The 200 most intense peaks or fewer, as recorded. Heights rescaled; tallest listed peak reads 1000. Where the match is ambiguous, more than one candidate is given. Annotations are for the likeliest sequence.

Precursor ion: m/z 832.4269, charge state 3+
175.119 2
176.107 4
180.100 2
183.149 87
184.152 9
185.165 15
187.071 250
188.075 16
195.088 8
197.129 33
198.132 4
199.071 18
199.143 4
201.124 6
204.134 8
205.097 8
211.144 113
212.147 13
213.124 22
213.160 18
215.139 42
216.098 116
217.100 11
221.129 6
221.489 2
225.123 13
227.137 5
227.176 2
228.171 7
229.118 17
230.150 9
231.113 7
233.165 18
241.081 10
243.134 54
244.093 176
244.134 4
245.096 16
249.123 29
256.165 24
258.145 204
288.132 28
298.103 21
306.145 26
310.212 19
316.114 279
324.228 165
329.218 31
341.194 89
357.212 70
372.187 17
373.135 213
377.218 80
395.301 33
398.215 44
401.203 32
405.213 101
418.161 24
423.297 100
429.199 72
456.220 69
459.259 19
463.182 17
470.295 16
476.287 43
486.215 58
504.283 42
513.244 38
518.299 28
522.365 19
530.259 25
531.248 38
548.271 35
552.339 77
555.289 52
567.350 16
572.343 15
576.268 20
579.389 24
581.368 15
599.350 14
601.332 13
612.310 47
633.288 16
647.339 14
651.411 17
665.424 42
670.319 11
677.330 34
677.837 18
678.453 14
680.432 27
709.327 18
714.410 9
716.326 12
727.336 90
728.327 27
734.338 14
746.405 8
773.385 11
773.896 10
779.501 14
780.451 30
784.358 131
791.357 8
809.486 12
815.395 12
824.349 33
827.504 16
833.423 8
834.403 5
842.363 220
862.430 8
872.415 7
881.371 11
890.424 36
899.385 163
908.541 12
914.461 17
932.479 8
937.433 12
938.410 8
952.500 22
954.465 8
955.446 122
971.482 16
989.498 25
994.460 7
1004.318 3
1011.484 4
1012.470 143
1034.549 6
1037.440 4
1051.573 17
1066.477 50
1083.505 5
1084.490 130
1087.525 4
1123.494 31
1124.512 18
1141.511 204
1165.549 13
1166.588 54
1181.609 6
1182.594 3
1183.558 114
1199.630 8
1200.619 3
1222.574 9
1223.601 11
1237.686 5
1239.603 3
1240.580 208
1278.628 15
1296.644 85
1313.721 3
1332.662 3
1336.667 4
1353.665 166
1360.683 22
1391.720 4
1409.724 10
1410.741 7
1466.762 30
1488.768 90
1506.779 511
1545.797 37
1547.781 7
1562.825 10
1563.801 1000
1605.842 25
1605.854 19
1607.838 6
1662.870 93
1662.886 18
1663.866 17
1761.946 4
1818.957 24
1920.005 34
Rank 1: unassigned
Measured neutral mass: 2494.259 Da

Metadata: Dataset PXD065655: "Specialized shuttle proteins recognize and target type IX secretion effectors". The biological source of the sample is Flavobacterium johnsoniae. Sample details: strain: CJ1827 (streptomycin-resistant derivative of ATCC 17061); material: cell lysate; medium: Casitone Yeast Extract (CYE); extract: anti-GFP co-immunoprecipitation after DSSO cross-linking. Enzyme used for proteolysis: trypsin. Instrument = Q Exactive Plus. The peak lists were processed by MaxQuant, which moves fragments of known charge to their 1+ m/z.